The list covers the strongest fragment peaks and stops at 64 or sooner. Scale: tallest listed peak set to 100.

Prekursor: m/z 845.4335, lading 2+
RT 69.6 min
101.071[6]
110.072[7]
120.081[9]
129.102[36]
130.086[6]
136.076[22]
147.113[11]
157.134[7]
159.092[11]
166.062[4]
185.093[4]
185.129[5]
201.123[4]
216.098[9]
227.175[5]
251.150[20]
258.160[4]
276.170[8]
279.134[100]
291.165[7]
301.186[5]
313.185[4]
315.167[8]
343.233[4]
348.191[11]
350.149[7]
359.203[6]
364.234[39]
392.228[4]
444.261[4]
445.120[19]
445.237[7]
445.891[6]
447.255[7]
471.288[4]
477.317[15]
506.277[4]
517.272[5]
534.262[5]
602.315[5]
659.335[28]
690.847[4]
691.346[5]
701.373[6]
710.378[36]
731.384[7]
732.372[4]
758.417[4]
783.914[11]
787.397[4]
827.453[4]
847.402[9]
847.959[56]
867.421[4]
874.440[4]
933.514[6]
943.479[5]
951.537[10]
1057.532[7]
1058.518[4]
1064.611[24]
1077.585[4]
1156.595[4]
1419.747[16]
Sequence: no reliable match

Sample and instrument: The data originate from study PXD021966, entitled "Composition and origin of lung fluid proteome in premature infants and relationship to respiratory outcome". Origin (species): Homo sapiens. Experimental condition: material: blood plasma; clinical group: intubated premature infant with lung injury. The protein sample was treated with trypsin for digestion. These are HCD spectra acquired on Q Exactive.